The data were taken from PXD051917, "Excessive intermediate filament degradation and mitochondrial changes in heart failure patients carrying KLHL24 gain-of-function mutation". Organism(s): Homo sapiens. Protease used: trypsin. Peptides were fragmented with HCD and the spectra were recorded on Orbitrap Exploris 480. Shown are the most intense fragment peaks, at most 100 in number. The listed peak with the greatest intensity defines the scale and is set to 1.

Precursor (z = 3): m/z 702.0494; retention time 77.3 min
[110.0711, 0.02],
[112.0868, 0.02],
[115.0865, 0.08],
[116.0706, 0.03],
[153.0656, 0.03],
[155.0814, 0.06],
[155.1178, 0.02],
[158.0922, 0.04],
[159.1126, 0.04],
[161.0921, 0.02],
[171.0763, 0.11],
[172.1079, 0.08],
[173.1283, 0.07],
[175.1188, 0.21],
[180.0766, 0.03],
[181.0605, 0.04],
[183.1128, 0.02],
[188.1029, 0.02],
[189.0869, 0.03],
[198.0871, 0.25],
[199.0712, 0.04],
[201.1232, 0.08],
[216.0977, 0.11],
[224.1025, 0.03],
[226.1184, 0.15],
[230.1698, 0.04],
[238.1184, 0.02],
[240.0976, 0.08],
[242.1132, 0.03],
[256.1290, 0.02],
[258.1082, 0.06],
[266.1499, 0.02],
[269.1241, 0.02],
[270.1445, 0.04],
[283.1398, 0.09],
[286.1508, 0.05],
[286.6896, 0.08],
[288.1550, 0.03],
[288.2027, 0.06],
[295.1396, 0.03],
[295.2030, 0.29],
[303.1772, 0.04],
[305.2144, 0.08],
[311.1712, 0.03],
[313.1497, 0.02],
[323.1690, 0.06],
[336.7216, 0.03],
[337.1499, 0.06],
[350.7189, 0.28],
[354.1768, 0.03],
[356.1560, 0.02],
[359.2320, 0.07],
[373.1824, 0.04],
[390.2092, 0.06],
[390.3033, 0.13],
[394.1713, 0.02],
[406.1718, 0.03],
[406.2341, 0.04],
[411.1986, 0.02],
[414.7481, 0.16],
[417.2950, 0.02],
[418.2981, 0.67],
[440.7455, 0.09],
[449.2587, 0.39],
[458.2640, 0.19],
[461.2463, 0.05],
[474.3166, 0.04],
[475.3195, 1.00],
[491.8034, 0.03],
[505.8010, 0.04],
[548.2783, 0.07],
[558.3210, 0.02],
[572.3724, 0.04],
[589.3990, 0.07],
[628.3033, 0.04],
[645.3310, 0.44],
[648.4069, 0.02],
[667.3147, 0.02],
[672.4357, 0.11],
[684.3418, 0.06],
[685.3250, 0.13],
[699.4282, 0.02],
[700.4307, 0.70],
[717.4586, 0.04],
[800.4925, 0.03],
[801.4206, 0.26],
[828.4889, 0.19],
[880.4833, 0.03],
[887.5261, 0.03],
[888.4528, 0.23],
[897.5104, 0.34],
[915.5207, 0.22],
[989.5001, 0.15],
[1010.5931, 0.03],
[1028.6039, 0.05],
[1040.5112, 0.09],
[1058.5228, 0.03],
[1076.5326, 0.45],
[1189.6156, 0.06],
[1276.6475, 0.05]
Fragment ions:
  175.1188 y1 +R
  303.1772 y2 +Q
  390.2092 y3 +S
  461.2463 y4 +A
  548.2783 y5 +S
  645.3310 y6 +P
  323.1690 y6^2+
  801.4206 y8 +VG
  888.4528 y9 +S
  989.5001 y10 +T
  1076.5326 y11 +S
  1189.6156 y12 +I
  1276.6475 y13 +S
  418.2981 b1 +(tmtpro)-I
  475.3195 b2 +G
  572.3724 b3 +P
  700.4307 b4 +Q
  828.4889 b5 +Q
  915.5207 b6 +S
  1028.6039 b7 +I
  158.0922 y1-NH3
  286.1508 y2-NH3
  373.1824 y3-NH3
  628.3033 y6-NH3
  684.3418 y7-H2O
  685.3250 y7-NH3
  1058.5228 y11-H2O
  897.5104 b6-H2O
  1010.5931 b7-H2O
  390.3033 a1
  672.4357 a4
  800.4925 a5
  887.5261 a6
  155.0814 GP internal
  161.0921 ST-CO internal
  171.0763 ST-H2O internal
  173.1283 SI-CO internal
  183.1128 SI-H2O internal
  188.1029 QS-CO internal
  189.0869 ST internal
  198.0871 QS-H2O internal
  201.1232 SI internal
  216.0977 QS internal
  224.1025 GPS-H2O internal
  226.1184 PQ internal
  238.1184 PSA-H2O internal
  242.1132 GPS internal
  256.1290 PSA internal
  270.1445 SIS-H2O internal
  283.1398 GPQ internal
  288.1550 SIS internal
  313.1497 GPSA internal
  354.1768 PQQ internal
  411.1986 GPQQ internal
  112.0868 immonium R-NH3
  305.2144 tag ion
Best candidate: (tmtpro)-IGPQQSISTSVGPSASQR
Match probability: 0.99
Calculated monoisotopic mass: 2103.1245 Da
Precursor error: +0.9 ppm
Share of listed intensity explained: 71%
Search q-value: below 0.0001
Source protein: Ras-related protein Rab-2B (RAB2B, Q8WUD1)
Precursor neutral mass: 2103.126 Da
Residues whose order the peaks leave open: V11-G12